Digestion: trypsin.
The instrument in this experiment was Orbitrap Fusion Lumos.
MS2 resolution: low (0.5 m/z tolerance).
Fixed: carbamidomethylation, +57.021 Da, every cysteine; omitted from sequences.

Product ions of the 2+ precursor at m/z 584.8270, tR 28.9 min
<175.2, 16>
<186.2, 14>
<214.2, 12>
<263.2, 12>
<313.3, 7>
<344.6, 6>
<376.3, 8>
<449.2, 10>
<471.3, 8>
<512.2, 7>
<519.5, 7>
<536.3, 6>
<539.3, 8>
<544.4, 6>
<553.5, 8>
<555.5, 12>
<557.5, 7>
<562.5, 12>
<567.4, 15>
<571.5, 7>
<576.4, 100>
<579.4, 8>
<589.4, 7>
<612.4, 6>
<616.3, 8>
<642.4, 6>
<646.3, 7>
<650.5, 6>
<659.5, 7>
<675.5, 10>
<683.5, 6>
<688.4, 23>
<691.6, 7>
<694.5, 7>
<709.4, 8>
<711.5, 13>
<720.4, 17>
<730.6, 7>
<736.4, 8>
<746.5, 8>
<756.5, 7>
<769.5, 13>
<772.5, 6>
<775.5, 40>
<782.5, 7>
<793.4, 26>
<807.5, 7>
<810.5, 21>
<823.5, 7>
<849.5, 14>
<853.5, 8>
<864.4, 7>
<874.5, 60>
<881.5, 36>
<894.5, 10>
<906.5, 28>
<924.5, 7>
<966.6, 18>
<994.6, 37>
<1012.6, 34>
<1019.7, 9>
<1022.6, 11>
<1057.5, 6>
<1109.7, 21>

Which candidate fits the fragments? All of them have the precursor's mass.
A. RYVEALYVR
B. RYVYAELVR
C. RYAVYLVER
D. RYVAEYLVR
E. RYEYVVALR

Answer: E, RYEYVVALR. The number of matched b and y ions is 4 for A, 5 for B, 4 for C, 5 for D and 11 for E.

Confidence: firm
Interpreted peaks:
* 175.2 = y1
* 449.2 = b3
* 557.5 = y5
* 612.4 = b4
* 711.5 = b5
* 720.4 = y6
* 782.5 = a6
* 793.4 = b6-NH3
* 810.5 = b6
* 849.5 = y7
* 853.5 = a7
* 864.4 = b7-NH3
* 881.5 = b7
* 966.6 = a8
* 994.6 = b8
* 1012.6 = y8